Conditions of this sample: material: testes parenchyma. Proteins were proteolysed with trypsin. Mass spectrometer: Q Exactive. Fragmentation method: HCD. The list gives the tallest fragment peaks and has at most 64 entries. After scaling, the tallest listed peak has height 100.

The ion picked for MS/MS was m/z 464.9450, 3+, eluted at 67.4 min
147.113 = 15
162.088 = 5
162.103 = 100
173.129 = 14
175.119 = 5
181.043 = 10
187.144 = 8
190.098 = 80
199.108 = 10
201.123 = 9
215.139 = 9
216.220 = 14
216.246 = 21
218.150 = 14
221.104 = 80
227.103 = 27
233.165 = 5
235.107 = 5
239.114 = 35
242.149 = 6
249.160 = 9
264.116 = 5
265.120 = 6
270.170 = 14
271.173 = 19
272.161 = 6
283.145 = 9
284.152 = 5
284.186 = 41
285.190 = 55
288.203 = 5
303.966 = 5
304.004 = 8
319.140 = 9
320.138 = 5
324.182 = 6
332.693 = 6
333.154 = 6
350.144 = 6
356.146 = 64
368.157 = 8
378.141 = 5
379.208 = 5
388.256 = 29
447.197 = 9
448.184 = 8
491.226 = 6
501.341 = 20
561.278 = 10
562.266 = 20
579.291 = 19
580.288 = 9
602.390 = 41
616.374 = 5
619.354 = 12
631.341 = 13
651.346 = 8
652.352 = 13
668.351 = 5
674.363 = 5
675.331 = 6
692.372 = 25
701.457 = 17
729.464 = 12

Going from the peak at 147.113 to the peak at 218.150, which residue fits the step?
The gap is 71.037, which matches alanine (A), residue mass 71.037.

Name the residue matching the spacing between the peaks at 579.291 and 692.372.
A residue mass of 113.084, that of leucine or isoleucine (L/I), matches the observed gap of 113.081.

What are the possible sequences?
QLHEAIVTLGLAK
Conf.: 99%

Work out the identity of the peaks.
y1 (147.113) | y2 (218.150) | y4 (388.256) | y5 (501.341) | y6 (602.390) | y7 (701.457) | b2 (242.149) | b3 (379.208) | b5 (579.291) | b6 (692.372) | y2-NH3 (201.123) | b4-NH3 (491.226) | b5-H2O (561.278) | b5-NH3 (562.266) | b6-H2O (674.363) | internal TLG (272.161)

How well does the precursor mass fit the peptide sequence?
Against the calculated m/z of 464.9452, the error is -0.3 ppm.

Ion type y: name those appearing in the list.
y1, y2, y4, y5, y6 and y7.

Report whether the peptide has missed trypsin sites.
The peptide contains none.

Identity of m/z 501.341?
m/z 501.341, ion y5, the last 5 residues (LGLAK), charge 1+.